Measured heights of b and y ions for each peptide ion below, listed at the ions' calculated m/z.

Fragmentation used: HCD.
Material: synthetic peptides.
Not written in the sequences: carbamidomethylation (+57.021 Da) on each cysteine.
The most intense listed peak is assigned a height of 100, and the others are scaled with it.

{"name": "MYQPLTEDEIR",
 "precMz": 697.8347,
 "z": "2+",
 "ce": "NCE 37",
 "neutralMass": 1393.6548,
 "peaks": [[175.119, 12.00, "y1"], [288.203, 17.00, "y2"], [295.111, 10.00, "b2"], [417.246, 15.00, "y3"], [423.170, 5.00, "b3"], [486.753, 1.00, "y8++"], [532.273, 10.00, "y4"], [661.315, 8.00, "y5"], [762.363, 20.00, "y6"], [875.447, 12.00, "y7"], [972.500, 100.00, "y8"], [1100.558, 5.00, "y9"], [1263.622, 2.00, "y10"]]}

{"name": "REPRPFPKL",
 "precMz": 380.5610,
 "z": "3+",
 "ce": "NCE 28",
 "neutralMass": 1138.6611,
 "peaks": [[132.102, 23.00, "y1"], [260.197, 3.00, "y2"], [270.156, 10.00, "b4++"], [286.151, 35.01, "b2"], [318.682, 9.00, "b5++"], [357.250, 5.00, "y3"], [392.217, 100.00, "b6++"], [427.766, 12.00, "y7++"], [440.743, 11.00, "b7++"], [504.791, 85.01, "b8++"], [539.305, 1.00, "b4"], [601.371, 1.00, "y5"]]}

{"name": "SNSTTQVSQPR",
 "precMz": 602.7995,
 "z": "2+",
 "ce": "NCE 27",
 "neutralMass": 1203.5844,
 "peaks": [[175.119, 2.00, "y1"], [202.082, 54.00, "b2"], [272.172, 75.00, "y2"], [289.114, 18.01, "b3"], [357.698, 2.00, "y6++"], [390.162, 5.00, "b4"], [400.230, 21.00, "y3"], [408.222, 8.00, "y7++"], [458.746, 3.00, "y8++"], [487.262, 100.00, "y4"], [491.210, 4.00, "b5"], [502.262, 6.00, "y9++"], [559.283, 3.00, "y10++"], [586.331, 62.99, "y5"], [619.268, 5.00, "b6"], [714.389, 58.98, "y6"], [718.337, 9.00, "b7"], [805.369, 2.00, "b8"], [815.437, 83.98, "y7"], [916.485, 37.01, "y8"], [933.427, 5.00, "b9"], [1003.517, 46.00, "y9"]]}

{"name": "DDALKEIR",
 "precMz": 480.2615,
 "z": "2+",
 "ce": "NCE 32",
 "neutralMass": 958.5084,
 "peaks": [[175.119, 23.00, "y1"], [231.061, 58.01, "b2"], [273.174, 13.00, "y4++"], [288.203, 27.00, "y2"], [302.098, 64.99, "b3"], [329.716, 18.01, "y5++"], [365.235, 48.00, "y6++"], [415.182, 4.00, "b4"], [417.246, 50.98, "y3"], [422.748, 35.01, "y7++"], [545.341, 100.00, "y4"], [658.425, 38.99, "y5"], [672.320, 5.00, "b6"], [729.462, 18.01, "y6"], [785.404, 1.00, "b7"]]}

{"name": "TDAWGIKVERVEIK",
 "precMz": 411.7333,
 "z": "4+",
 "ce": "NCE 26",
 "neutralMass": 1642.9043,
 "peaks": [[147.113, 16.00, "y1"], [217.082, 16.00, "b2"], [260.197, 21.00, "y2"], [322.708, 1.00, "y5++"], [387.229, 1.00, "y6++"], [390.912, 30.00, "y10+++"], [436.764, 7.00, "y7++"], [452.938, 45.00, "y11+++"], [476.617, 77.98, "y12+++"], [500.811, 16.00, "y8++"], [514.959, 100.00, "y13+++"], [557.353, 6.00, "y9++"], [585.864, 77.00, "y10++"], [628.343, 1.00, "b11++"], [678.904, 31.01, "y11++"], [692.865, 1.00, "b12++"], [773.452, 2.00, "y6"], [872.520, 2.00, "y7"]]}

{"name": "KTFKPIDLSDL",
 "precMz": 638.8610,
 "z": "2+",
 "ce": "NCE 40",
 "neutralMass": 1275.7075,
 "peaks": [[132.102, 100.00, "y1"], [230.150, 19.23, "b2"], [247.129, 92.30, "y2"], [334.161, 15.39, "y3"], [377.218, 34.62, "b3"], [415.742, 15.39, "b7++"], [505.313, 61.55, "b4"], [715.450, 11.54, "b6"], [772.409, 15.39, "y7"], [830.477, 26.92, "b7"], [943.561, 7.69, "b8"], [1030.593, 3.85, "b9"], [1145.620, 3.85, "b10"]]}